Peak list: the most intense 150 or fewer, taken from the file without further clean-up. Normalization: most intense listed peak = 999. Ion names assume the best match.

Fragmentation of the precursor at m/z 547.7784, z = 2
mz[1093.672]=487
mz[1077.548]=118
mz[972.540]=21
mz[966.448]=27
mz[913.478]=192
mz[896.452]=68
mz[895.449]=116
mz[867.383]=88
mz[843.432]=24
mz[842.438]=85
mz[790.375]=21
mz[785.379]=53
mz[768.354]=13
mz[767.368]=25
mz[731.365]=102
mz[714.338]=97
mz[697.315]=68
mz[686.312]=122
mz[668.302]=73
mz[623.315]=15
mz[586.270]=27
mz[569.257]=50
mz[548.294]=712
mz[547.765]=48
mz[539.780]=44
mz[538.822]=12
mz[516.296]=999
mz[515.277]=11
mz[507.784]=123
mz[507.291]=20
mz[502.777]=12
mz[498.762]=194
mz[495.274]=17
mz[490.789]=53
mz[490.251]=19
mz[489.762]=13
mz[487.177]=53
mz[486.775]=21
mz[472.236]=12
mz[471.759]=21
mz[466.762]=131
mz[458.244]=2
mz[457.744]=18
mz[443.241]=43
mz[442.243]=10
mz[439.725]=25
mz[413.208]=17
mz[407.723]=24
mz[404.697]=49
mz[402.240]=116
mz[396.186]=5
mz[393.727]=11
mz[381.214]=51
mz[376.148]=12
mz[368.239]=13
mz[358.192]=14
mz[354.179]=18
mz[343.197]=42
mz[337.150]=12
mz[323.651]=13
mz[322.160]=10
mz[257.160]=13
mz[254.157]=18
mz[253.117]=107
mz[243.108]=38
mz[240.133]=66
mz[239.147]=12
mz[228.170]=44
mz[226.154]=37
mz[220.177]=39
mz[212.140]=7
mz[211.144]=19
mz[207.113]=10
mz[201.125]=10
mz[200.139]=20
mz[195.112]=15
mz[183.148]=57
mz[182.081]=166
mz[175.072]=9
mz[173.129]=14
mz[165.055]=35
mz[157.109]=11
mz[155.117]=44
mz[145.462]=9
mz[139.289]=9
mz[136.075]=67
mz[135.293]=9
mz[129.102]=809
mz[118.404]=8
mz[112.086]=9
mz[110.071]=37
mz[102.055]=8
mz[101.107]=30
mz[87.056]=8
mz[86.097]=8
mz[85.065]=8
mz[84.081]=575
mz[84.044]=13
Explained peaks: 84.044 (Imm-E-H2O) | 84.081 (Imm-K-NH3) | 87.056 (Imm-N) | 101.107 (a(1)) | 102.055 (Imm-E) | 136.075 (Imm-Y) | 182.081 (y(1)) | 211.144 (b(2)-NH3) | 228.170 (b(2)) | 253.117 (y(2)) | 343.197 (b(3)) | 381.214 (y(3)) | 413.208 (b(7)-NH3²⁺) | 442.243 (int(NQKA)) | 472.236 (b(4)) | 487.177 (int(DENQ)) | 569.257 (b(5)-NH3) | 623.315 (y(5)) | 697.315 (b(6)-NH3) | 714.338 (b(6)) | 842.438 (b(7)) | 867.383 (y(7)) | 895.449 (b(8)-H2O) | 896.452 (b(8)-H2O isotope) | 913.478 (b(8)) | 966.448 (y(8))
Suggested sequence: KVDENQKAY
How sure: 0.99
Modified residues: none | Theoretical neutral mass: 1093.5404 Da | Mass error: +1.7 ppm | Bond coverage: 7 of 8 | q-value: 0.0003 | Protein match: Multidrug resistance-associated protein 1 (ABCC1, P33527) | Location: 1181-1189 | Protein's organism: Homo sapiens | Measured neutral mass: 1093.542 Da | Order taken from the database: N5-Q6

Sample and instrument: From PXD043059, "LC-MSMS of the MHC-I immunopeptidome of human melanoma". Taxon: Homo sapiens. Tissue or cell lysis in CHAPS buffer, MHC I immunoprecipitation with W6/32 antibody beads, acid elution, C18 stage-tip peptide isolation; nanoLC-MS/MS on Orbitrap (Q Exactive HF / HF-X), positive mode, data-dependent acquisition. Sample details: extract: MHC class I immunoprecipitated peptides. Digestion enzyme: none used.